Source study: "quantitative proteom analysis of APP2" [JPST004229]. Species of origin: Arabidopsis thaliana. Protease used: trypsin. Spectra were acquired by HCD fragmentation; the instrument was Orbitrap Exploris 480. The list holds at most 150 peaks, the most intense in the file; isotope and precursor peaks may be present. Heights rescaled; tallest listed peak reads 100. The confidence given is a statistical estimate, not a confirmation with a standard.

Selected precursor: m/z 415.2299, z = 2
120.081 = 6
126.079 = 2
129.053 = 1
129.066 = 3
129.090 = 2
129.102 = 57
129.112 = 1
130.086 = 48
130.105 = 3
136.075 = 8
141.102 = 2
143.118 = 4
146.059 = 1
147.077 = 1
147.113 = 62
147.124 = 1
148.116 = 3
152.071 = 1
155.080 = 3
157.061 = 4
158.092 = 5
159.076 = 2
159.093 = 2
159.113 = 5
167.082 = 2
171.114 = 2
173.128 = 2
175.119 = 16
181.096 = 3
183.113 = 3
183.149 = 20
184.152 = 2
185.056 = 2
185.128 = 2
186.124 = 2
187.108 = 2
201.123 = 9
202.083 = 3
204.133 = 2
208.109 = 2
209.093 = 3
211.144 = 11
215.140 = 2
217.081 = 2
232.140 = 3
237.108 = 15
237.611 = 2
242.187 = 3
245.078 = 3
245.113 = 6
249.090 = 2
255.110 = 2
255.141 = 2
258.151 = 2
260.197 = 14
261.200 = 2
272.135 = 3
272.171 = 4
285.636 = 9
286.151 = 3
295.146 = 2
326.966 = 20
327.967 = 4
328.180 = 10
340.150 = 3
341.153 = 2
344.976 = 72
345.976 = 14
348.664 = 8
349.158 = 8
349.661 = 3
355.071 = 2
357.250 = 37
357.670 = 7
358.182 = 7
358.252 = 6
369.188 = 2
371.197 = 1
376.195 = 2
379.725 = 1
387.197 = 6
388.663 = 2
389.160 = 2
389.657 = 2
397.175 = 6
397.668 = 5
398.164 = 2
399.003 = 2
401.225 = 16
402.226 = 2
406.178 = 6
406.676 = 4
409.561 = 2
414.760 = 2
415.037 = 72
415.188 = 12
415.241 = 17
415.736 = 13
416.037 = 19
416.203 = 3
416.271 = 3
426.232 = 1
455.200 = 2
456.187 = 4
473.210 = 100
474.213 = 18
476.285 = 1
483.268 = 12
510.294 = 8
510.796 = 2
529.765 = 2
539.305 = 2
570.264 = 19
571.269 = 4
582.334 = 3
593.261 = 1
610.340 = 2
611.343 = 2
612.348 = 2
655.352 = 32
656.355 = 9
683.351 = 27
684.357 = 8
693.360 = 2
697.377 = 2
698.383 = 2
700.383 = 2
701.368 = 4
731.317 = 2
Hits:
1. RNSDPIK (tentative, 60%)
Observed mass: 828.445 Da
Marked peaks: 129.10 = y1-18 | 129.11 = a1 | 130.09 = y1-17 | 130.11 = y1-18 13C | 147.11 = y1 | 148.12 = y1 13C | 183.15 = internal-PI-28 | 184.15 = internal-PI-28 13C | 202.08 = internal-NS | 211.14 = internal-PI | 237.11 = b4(2+) | 237.61 = b4(2+) 13C | 242.19 = y2-18 | 260.20 = y2 | 261.20 = y2 13C | 285.64 = b5(2+) | 357.25 = y3 | 358.18 = b3 | 358.25 = y3 13C | 455.20 = b4-18 | 456.19 = b4-17 | 473.21 = b4 | 474.21 = b4 13C | 570.26 = b5 | 571.27 = b5 13C | 655.35 = a6 | 656.36 = a6 13C | 683.35 = b6 | 684.36 = b6 13C